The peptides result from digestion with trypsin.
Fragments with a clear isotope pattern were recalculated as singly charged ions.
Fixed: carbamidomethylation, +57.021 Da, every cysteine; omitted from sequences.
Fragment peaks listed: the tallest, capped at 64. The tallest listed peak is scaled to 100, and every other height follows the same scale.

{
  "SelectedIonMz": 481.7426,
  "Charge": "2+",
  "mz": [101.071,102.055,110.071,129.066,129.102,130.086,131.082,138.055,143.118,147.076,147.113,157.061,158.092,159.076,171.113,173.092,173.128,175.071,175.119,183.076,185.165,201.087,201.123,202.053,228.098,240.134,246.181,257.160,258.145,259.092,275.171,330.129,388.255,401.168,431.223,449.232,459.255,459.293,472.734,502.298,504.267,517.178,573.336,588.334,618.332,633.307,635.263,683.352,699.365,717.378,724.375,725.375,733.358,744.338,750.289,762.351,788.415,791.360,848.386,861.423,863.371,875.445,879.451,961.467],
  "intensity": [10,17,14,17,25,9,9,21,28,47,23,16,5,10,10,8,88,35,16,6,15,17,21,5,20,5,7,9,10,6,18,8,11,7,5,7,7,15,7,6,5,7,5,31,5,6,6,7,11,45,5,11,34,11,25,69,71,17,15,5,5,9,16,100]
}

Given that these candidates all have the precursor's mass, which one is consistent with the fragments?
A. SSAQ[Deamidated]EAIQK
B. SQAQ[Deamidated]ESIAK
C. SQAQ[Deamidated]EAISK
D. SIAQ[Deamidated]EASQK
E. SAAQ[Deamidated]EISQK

Choice A, SSAQ[Deamidated]EAIQK.

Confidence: 99%
Peak labels: 147.11 [y1] | 275.17 [y2] | 388.26 [y3] | 459.29 [y4] | 588.33 [y5] | 717.38 [y6] | 788.42 [y7] | 875.45 [y8] | 175.07 [b2] | 129.10 [y1-H2O] | 130.09 [y1-NH3] | 257.16 [y2-H2O] | 258.15 [y2-NH3] | 699.37 [y6-H2O] | 157.06 [b2-H2O] | 228.10 [b3-H2O] | 147.08 [a2] | 472.73 [p-H2O++] | 330.13 [int(AQ[Deamidated]E)] | 401.17 [int(AQ[Deamidated]EA)] | 101.07 [immonium Q] | 102.06 [immonium E]